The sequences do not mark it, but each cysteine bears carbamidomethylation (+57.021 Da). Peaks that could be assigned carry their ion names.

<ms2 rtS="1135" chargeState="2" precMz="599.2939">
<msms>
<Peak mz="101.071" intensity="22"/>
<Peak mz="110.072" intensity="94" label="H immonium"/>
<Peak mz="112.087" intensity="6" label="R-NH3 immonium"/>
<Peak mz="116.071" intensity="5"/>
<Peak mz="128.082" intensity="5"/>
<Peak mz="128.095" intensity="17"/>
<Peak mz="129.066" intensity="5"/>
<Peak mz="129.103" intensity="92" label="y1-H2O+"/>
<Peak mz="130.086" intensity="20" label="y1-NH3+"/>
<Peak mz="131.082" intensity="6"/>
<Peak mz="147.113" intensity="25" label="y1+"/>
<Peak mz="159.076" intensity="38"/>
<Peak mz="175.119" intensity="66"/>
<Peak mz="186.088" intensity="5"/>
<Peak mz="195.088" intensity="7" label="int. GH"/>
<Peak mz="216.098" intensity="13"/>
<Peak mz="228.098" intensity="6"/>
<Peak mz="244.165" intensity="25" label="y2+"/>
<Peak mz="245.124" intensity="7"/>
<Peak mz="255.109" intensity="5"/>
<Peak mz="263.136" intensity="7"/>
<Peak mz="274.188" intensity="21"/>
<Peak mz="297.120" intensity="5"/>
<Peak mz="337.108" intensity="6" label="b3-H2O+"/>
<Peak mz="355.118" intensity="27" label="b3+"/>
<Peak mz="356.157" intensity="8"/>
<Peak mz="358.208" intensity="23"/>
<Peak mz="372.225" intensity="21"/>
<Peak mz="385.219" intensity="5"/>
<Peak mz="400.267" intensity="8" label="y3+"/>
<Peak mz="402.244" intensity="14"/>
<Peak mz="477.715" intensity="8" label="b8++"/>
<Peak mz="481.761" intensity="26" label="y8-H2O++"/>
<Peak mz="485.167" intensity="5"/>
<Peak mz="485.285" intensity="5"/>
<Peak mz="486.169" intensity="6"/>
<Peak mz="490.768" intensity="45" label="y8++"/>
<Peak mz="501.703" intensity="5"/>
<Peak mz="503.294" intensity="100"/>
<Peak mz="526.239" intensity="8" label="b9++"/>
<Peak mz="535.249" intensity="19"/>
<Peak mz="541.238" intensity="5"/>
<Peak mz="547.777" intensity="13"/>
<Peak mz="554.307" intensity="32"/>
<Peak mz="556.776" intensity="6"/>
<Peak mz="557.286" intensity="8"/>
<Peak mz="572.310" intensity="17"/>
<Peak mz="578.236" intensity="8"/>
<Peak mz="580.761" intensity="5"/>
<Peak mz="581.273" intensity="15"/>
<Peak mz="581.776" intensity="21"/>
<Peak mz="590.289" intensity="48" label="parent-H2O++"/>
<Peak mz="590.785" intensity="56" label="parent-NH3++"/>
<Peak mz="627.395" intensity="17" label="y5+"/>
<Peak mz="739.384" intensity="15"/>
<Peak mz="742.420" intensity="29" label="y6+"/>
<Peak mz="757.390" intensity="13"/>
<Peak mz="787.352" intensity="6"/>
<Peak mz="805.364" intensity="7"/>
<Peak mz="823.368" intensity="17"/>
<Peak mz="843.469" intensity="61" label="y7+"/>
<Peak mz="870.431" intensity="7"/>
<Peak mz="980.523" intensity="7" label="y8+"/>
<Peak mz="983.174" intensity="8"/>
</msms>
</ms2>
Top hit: CGHTN[+0.9840]NLRPK (prob. 0.99)
Modified residues: deamidation on N5
Formula: C48H80N18O16S
Calculated monoisotopic mass: 1196.5720 Da
Precursor error: +1.0 ppm
Cleavages seen: 7 of 9
Protein: Ubiquitin-ribosomal protein eL40 fusion protein (UBA52, P62987)
Precursor neutral mass: 1196.573 Da

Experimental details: Organism of origin: Homo sapiens. Sample details: material: cell line; strain: IOSE7675. The digestion used trypsin. Fragmentation method: HCD.